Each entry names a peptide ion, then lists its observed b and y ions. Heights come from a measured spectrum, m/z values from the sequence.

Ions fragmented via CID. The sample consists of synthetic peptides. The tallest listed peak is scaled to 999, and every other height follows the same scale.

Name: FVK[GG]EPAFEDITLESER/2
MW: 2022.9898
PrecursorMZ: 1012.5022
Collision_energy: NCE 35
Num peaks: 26
391.194 50 y3
489.282 150 b3
520.236 70 y4
618.325 200 b4
633.320 50 y5
703.844 30 y12^2
734.368 130 y6
768.365 10 y13^2
786.414 30 b6
847.452 80 y7
889.434 200 y14^2
933.483 50 b7
938.968 20 y15^2
962.479 90 y8
1062.526 30 b8
1091.521 120 y9
1177.552 30 b9
1238.590 100 y10
1290.636 60 b10
1309.627 40 y11
1391.684 20 b11
1406.680 999 y12
1504.768 30 b12
1535.722 220 y13
1633.811 30 b13
1777.860 10 y14

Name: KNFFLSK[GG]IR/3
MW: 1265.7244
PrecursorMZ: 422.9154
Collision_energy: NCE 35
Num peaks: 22
175.119 140 y1
243.145 60 b2
265.674 120 y3^2
269.145 10 b4^2
288.203 559 y2
309.190 669 y4^2
325.687 70 b5^2
365.732 240 y5^2
369.203 60 b6^2
390.214 90 b3
439.266 30 y6^2
490.272 90 b7^2
512.801 50 y7^2
530.341 370 y3
537.282 789 b4
546.814 50 b8^2
569.822 90 y8^2
617.373 999 y4
650.366 480 b5
730.457 80 y5
737.398 80 b6
877.525 20 y6

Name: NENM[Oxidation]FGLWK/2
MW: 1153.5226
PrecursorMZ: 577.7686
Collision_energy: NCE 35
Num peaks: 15
244.093 290 b2
333.192 400 y2
358.136 30 b3
446.276 100 y3
456.226 80 y7^2
503.298 280 y4
505.171 180 b4
520.747 160 y8^2
650.366 350 y5
652.240 90 b5
709.261 30 b6
797.401 180 y6
822.345 170 b7
911.444 999 y7
1008.424 110 b8

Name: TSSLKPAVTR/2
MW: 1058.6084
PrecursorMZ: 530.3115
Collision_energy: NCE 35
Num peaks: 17
175.119 20 y1
189.087 20 b2
259.153 10 b5^2
276.167 50 y2
336.214 40 y6^2
343.198 60 b7^2
389.203 30 b4
392.756 10 y7^2
436.272 240 y8^2
446.272 20 y4
479.788 80 y9^2
517.298 20 b5
543.325 999 y5
671.420 250 y6
784.456 90 b8
871.536 60 y8
885.504 20 b9

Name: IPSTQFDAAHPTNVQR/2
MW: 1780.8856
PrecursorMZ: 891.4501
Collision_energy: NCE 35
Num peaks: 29
303.178 10 y2
402.246 20 y3
516.289 30 y4
527.282 20 b5
617.337 30 y5
628.313 20 y11^2
674.351 20 b6
692.342 20 y12^2
714.389 999 y6
742.866 140 y13^2
786.382 140 y14^2
789.378 150 b7
834.908 420 y15^2
851.448 370 y7
860.415 40 b8
922.485 150 y8
931.452 50 b9
993.522 340 y9
1068.511 549 b10
1108.549 150 y10
1165.564 10 b11
1255.618 130 y11
1266.611 20 b12
1380.654 20 b13
1383.676 30 y12
1479.723 30 b14
1484.724 20 y13
1571.756 50 y14
1607.781 40 b15

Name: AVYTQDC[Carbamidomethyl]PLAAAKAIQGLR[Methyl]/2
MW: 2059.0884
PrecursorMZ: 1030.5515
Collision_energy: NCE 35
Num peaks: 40
334.176 20 b3
359.240 40 y3
435.224 40 b4
487.299 100 y4
563.282 30 b5
600.383 120 y5
611.885 40 y12^2
671.420 320 y6
678.309 90 b6
691.900 410 y13^2
695.345 20 b13^2
749.414 70 y14^2
787.406 10 b15^2
799.515 260 y7
813.443 50 y15^2
838.340 40 b7
851.435 10 b16^2
863.967 450 y16^2
870.552 460 y8
936.488 70 b18^2
941.589 529 y9
945.499 559 y17^2
995.033 30 y18^2
1012.626 500 y10
1048.477 40 b9
1119.514 90 b10
1125.710 70 y11
1190.551 90 b11
1222.763 999 y12
1261.588 60 b12
1382.794 659 y13
1389.683 30 b13
1460.720 100 b14
1497.821 290 y14
1573.804 100 b15
1625.879 60 y15
1701.863 50 b16
1726.927 30 y16
1871.968 50 b18
1889.990 20 y17

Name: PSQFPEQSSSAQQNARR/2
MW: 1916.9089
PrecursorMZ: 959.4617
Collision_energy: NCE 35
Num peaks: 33
313.151 244 b3
460.219 377 b4
509.263 22 y9^2
516.300 67 y4
552.779 22 y10^2
557.272 44 b5
616.808 666 y11^2
644.359 67 y5
681.329 22 y12^2
686.314 311 b6
729.856 999 y13^2
772.417 44 y6
803.390 843 y14^2
814.373 200 b7
843.454 222 y7
867.419 355 y15^2
872.406 111 b16^2
901.405 200 b8
910.935 599 y16^2
930.486 244 y8
988.437 22 b9
1017.518 155 y9
1075.469 67 b10
1104.550 155 y10
1146.506 67 b11
1232.609 577 y11
1274.565 89 b12
1361.652 44 y12
1402.623 67 b13
1458.704 178 y13
1516.666 44 b14
1587.703 67 b15
1743.804 755 b16

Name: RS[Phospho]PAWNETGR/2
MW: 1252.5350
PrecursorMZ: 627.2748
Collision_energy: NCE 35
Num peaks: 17
324.107 589 b2
333.188 170 y3
461.184 20 b7^2
462.231 50 y4
492.197 110 b4
511.708 10 b8^2
540.219 20 b9^2
549.224 30 y9^2
576.274 170 y5
678.276 80 b5
762.353 140 y6
792.319 50 b6
833.390 10 y7
921.361 90 b7
930.443 999 y8
1079.431 40 b9
1097.441 20 y9

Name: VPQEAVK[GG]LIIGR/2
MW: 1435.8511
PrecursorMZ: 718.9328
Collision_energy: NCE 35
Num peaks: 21
232.140 100 y2
325.187 10 b3
345.224 170 y3
454.230 50 b4
458.309 190 y4
525.267 100 b5
571.393 220 y5
603.366 70 b10^2
620.872 50 y10^2
624.335 100 b6
669.399 999 y11^2
813.531 270 y6
866.473 90 b7
912.599 190 y7
979.557 90 b8
983.636 210 y8
1092.641 140 b9
1112.679 150 y9
1205.725 170 b10
1240.737 80 y10
1262.747 20 b11

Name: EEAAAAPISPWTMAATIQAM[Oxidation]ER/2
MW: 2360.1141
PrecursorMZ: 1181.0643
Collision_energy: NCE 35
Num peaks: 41
401.167 10 b4
451.197 20 y3
472.204 30 b5
522.234 40 y4
543.241 120 b6
619.797 10 y11^2
640.294 20 b7
650.293 180 y5
753.378 60 b8
761.363 40 y13^2
763.377 110 y6
804.879 40 y14^2
840.410 100 b9
861.421 20 y15^2
864.424 220 y7
909.948 569 y16^2
935.461 220 y8
937.463 40 b10
945.466 300 y17^2
980.985 80 y18^2
1006.499 190 y9
1016.503 70 y19^2
1052.022 60 y20^2
1116.543 90 y21^2
1123.542 40 b11
1137.539 170 y10
1224.589 20 b12
1238.587 110 y11
1355.630 60 b13
1424.666 30 y12
1426.667 80 b14
1497.704 70 b15
1521.719 669 y13
1598.752 60 b16
1608.751 430 y14
1711.836 70 b17
1721.835 20 y15
1818.888 999 y16
1839.895 40 b18
1889.925 80 y17
1960.962 20 y18

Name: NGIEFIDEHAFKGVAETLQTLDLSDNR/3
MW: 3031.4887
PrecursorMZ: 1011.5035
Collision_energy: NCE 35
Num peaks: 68
285.156 30 b3
289.162 100 y2
404.189 90 y3
414.198 90 b4
416.712 10 y7^2
467.235 20 y8^2
491.221 280 y4
528.243 30 b9^2
531.265 30 y9^2
561.267 100 b5
563.762 20 b10^2
587.807 40 y10^2
604.305 549 y5
637.296 40 b11^2
638.331 30 y11^2
674.351 120 b6
701.344 80 b12^2
702.852 90 y12^2
719.332 769 y6
729.854 220 b13^2
738.370 50 y13^2
779.388 280 b14^2
787.905 100 y14^2
789.378 170 b7
814.907 180 b15^2
816.415 50 y15^2
832.416 669 y7
879.428 230 b16^2
880.463 370 y16^2
918.420 110 b8
929.952 290 b17^2
933.464 999 y8
953.997 100 y17^2
986.494 659 b18^2
989.516 569 y18^2
1050.523 480 b19^2
1055.479 180 b9
1058.045 180 y19^2
1061.522 939 y9
1101.047 200 b20^2
1122.566 300 y20^2
1126.516 420 b10
1157.589 450 b21^2
1174.606 470 y10
1180.080 270 y21^2
1215.103 729 b22^2
1236.622 380 y22^2
1271.645 460 b23^2
1273.585 679 b11
1275.654 549 y11
1310.156 210 y23^2
1315.161 130 b24^2
1372.674 589 b25^2
1374.677 829 y24^2
1401.680 120 b12
1404.697 340 y12
1429.696 70 b26^2
1431.219 100 y25^2
1458.701 170 b13
1459.730 130 y26^2
1475.734 340 y13
1557.770 110 b14
1574.802 50 y14
1628.807 50 b15
1631.823 140 y15
1757.849 30 b16
1759.918 30 y16
1858.897 10 b17

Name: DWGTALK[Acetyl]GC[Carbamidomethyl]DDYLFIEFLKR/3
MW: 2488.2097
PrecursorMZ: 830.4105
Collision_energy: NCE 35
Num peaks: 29
302.114 50 b2
303.214 20 y2
359.135 20 b3
416.298 20 y3
460.183 50 b4
476.784 20 y7^2
531.220 60 b5
533.326 10 y8^2
563.366 40 y4
614.858 40 y9^2
644.304 140 b6
672.372 40 y10^2
692.409 80 y5
729.885 340 y11^2
769.335 20 b13^2
805.493 80 y6
809.900 210 y12^2
814.409 320 b7
838.411 470 y13^2
871.431 40 b8
923.464 999 y14^2
952.561 130 y7
980.006 759 y15^2
1015.524 669 y16^2
1065.646 140 y8
1094.559 809 y18^2
1228.709 30 y9
1343.736 10 y10
1458.763 10 y11

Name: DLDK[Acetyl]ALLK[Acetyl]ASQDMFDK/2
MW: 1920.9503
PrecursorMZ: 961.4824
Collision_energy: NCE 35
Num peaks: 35
409.208 140 y3
471.205 10 y8^2
491.284 10 b8^2
514.251 130 b4
540.249 330 y4
570.319 10 b10^2
585.288 190 b5
612.800 30 y10^2
634.348 30 b11^2
655.276 220 y5
669.342 50 y11^2
691.862 50 b12^2
698.372 220 b6
757.382 70 b13^2
783.334 250 y6
789.913 50 y13^2
811.456 230 b7
830.916 70 b14^2
847.427 10 y14^2
870.366 759 y7
888.430 30 b15^2
941.403 999 y8
981.562 130 b8
1052.599 190 b9
1111.509 899 y9
1139.631 50 b10
1224.593 519 y10
1267.689 30 b11
1337.677 430 y11
1382.716 190 b12
1408.714 310 y12
1513.757 90 b13
1578.820 20 y13
1660.825 40 b14
1775.852 180 b15